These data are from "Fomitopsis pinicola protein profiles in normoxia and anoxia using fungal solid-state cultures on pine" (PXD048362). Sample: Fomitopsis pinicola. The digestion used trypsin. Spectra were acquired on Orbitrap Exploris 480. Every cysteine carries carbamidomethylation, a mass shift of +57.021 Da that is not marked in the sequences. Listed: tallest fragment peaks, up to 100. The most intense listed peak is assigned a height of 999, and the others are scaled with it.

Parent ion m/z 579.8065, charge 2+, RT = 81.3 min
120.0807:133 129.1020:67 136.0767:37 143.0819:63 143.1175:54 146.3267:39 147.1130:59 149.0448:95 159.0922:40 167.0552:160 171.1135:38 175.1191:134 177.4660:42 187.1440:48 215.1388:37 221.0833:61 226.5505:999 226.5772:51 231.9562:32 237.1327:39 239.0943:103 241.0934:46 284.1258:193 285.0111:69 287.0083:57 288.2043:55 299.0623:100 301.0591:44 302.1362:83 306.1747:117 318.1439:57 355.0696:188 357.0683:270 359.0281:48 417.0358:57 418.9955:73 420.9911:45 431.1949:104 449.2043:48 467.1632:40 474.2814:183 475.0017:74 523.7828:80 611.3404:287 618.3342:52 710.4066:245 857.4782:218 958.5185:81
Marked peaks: imm F = 120.0807; imm W = 159.0922; y1 = 175.1191; b3-H2O = 284.1258; y2 = 288.2043; b3 = 302.1362; y4++ = 306.1747; b4-H2O = 431.1949; b4 = 449.2043; y3 = 474.2814; y4 = 611.3404; y5 = 710.4066; y6 = 857.4782; y7 = 958.5185
Candidate sequences:
1. [+42.0106]-ASTFVHWLR: confident
Mass error: +0.2 ppm
Backbone bonds with an ion: 7 of 8
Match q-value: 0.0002
Precursor neutral mass: 1157.598 Da